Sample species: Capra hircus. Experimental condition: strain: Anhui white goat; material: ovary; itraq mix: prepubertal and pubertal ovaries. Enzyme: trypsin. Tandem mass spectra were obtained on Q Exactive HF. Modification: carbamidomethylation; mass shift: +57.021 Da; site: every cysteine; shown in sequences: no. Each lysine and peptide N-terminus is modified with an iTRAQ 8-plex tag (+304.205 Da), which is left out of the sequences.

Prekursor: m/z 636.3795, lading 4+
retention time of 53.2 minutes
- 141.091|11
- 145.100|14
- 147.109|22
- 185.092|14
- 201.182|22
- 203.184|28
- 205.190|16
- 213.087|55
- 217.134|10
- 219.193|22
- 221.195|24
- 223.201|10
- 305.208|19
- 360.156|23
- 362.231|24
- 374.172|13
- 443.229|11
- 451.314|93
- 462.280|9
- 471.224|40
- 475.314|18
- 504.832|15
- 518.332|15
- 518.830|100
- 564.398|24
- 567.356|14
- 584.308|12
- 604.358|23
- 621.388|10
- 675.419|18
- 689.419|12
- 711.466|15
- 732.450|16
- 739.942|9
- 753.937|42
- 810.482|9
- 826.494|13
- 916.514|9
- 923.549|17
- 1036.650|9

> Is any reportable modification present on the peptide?
No reportable modification.

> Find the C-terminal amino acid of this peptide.
Lysine (K)

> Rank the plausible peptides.
GIEKPPFELPDFIK (prob. 99%)

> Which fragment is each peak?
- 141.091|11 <?>
- 145.100|14 <?>
- 147.109|22 <?>
- 185.092|14 <PD-CO internal>
- 201.182|22 <?>
- 203.184|28 <?>
- 205.190|16 <?>
- 213.087|55 <PD internal>
- 217.134|10 <?>
- 219.193|22 <?>
- 221.195|24 <?>
- 223.201|10 <?>
- 305.208|19 <intact tag>
- 360.156|23 <PDF internal>
- 362.231|24 <b1>
- 374.172|13 <?>
- 443.229|11 <?>
- 451.314|93 <y1>
- 462.280|9 <y5 2+>
- 471.224|40 <PPFE internal>
- 475.314|18 <b2>
- 504.832|15 <?>
- 518.332|15 <?>
- 518.830|100 <b4 2+>
- 564.398|24 <y2>
- 567.356|14 <b5 2+>
- 584.308|12 <PPFEL internal>
- 604.358|23 <b3>
- 621.388|10 <?>
- 675.419|18 <?>
- 689.419|12 <b7 2+>
- 711.466|15 <y3>
- 732.450|16 <?>
- 739.942|9 <?>
- 753.937|42 <b8 2+>
- 810.482|9 <b9 2+>
- 826.494|13 <y4>
- 916.514|9 <b11 2+>
- 923.549|17 <y5>
- 1036.650|9 <b4>

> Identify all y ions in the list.
y1, y2, y3, y4 and y5.

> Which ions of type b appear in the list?
b1, b2, b3, b4, b5, b7, b8, b9 and b11.

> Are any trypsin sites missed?
Zero missed sites.